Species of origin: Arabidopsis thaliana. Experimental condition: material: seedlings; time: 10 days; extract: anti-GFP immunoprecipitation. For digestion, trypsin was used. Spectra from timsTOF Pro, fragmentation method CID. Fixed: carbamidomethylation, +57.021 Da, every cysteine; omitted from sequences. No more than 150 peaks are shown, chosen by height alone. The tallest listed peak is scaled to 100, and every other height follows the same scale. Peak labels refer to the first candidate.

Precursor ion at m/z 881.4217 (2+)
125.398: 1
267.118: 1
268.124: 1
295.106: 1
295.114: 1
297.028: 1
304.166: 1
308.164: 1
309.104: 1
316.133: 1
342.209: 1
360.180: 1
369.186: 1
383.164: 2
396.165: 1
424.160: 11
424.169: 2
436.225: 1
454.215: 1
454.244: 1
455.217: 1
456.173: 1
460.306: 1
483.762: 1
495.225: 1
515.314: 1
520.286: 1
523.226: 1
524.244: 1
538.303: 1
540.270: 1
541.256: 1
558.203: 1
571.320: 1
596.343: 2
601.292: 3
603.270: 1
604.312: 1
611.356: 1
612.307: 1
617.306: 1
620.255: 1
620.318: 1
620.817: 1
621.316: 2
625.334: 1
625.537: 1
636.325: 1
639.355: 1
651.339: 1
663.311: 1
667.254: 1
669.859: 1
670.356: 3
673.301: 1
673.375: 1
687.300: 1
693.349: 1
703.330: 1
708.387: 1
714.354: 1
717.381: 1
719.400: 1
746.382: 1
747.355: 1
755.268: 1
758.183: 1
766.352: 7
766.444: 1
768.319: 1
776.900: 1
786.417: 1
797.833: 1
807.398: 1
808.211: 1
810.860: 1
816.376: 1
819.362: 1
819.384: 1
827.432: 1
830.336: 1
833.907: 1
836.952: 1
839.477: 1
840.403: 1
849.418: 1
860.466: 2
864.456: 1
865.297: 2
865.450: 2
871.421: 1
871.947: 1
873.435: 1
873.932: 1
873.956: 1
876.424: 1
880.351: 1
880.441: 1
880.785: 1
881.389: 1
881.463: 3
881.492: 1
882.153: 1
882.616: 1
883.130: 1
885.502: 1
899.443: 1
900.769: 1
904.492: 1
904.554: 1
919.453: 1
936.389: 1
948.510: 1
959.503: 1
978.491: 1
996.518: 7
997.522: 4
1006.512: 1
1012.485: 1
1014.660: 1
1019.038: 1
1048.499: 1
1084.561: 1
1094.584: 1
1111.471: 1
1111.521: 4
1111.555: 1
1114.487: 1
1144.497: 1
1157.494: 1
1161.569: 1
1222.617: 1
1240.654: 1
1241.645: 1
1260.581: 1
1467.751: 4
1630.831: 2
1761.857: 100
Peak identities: y3 454.215; y4 601.292; y7 899.443; y8 996.518; y9 1111.521; y10++ 620.318; y11++ 669.859; y12 1467.751; y13 1630.831; b2 295.106; b3 424.160; b4 523.226; b6 766.352; b9 1048.499; b10 1161.569; y10-NH3 1222.617; y13-NH3++ 807.398; a2 267.118; a3 396.165; prec 1761.857; a2 13C 268.124; y10++ 13C 620.817; y8 13C 997.522
Rank 1: MYEVKDPNAIFCFK, almost certain
Modified residues: only the fixed ones; Formula: C81H120N18O22S2; Precursor mass error: +1.3 ppm; Explained intensity: 63%; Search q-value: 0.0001